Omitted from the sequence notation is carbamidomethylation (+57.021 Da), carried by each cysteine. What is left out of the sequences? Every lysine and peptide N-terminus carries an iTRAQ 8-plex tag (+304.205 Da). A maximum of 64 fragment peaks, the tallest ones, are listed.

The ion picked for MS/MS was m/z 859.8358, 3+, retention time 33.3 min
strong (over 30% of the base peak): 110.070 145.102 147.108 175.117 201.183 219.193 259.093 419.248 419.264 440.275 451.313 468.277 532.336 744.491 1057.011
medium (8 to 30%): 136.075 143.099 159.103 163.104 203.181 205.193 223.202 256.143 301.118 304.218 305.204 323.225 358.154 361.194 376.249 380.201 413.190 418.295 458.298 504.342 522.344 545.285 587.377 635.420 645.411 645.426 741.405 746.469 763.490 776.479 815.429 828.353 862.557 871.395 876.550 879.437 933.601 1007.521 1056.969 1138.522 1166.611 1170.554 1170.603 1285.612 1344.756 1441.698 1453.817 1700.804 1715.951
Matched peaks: 451.313 -> y_1 | 522.344 -> y_2 | 763.490 -> y_4 | 862.557 -> y_5 | 933.601 -> y_6 | 419.248 -> b_1 | 532.336 -> b_2 | 645.426 -> b_3 | 744.491 -> b_4 | 1344.756 -> b_12 | 741.405 -> b_13++ | 1715.951 -> b_15 | 746.469 -> y_4-NH3 | 504.342 -> a_2 | 110.070 -> immonium H | 136.075 -> immonium Y
ID: NILVTAASGGVGHYAVQLAK (strong, 90%)
PTMs: only the fixed ones
Theoretical neutral mass: 2576.4900 Da
Error: -1.7 ppm
Explained intensity: 27%
Observed mass: 2576.486 Da
Order not shown by the fragments: T5-G12, Q17-L18

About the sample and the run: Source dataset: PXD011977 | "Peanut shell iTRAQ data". Material from Arachis hypogaea was analysed. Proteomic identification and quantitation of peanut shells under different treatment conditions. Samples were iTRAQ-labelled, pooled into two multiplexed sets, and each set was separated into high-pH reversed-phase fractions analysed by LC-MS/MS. The sample: run type: fraction series; material: shell; extract: high-pH reversed-phase peptide fraction; itraq channels: mixed treatment conditions. Peptides were generated by digestion with trypsin. The instrument in this experiment was TripleTOF 5600.